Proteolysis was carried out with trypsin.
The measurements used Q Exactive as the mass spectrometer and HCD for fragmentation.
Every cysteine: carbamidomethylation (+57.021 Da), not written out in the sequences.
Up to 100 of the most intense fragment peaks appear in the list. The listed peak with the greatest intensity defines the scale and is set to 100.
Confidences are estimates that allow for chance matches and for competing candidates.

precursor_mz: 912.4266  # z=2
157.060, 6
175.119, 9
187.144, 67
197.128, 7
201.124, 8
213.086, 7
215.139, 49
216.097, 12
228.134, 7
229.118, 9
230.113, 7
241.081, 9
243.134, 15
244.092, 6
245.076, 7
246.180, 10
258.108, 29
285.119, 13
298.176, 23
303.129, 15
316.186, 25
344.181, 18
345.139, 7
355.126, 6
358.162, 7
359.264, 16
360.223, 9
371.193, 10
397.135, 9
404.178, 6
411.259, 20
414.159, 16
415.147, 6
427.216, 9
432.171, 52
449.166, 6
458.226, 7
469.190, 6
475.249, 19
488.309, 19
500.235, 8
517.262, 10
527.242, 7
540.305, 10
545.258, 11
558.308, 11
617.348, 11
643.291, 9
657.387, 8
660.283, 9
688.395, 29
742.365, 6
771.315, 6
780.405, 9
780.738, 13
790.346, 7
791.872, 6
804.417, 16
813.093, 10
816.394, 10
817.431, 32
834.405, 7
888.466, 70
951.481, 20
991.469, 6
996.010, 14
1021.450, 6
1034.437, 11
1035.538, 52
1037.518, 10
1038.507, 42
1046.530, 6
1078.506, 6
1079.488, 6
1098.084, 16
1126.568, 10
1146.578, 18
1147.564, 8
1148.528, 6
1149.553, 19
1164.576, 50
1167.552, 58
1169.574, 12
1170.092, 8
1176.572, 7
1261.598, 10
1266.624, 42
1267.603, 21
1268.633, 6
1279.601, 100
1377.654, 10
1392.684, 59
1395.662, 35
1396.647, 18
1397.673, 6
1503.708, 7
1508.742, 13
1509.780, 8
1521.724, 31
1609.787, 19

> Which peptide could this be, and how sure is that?
SSQELDEFAEAEELVK
Conf.: almost certain, 99%
Next best: nothing close

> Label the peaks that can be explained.
1279.601: y11, 888.466: y8, 1392.684: y12, 432.171: b4, 1035.538: y9, 1164.576: y10, 817.431: y7, 1521.724: y13, 688.395: y6, 488.309: y4, 1146.578: y10-H2O, 414.159: b4-H2O, 359.264: y3, 303.129: b3, 285.119: b3-H2O, 617.348: y5, 545.258: b5, 517.262: a5, 816.394: y14-H2O^2+, 246.180: y2, 1261.598: y11-H2O, 371.193: int QEL, 660.283: b6, 345.139: int SQE, 527.242: b5-H2O, 1503.708: y13-H2O, 358.162: int ELD, 458.226: int SQEL, 157.060: b2-H2O, 404.178: a4, 771.315: b7-H2O, 415.147: b4-NH3

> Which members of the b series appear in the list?
b3, b4, b5 and b6.

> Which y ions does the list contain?
y2, y3, y4, y5, y6, y7, y8, y9, y10, y11, y12 and y13.

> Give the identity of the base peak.
Peak m/z 1279.601 -> y11: the last 11 residues (DEFAEAEELVK), charge 1+.

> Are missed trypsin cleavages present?
Zero missed sites.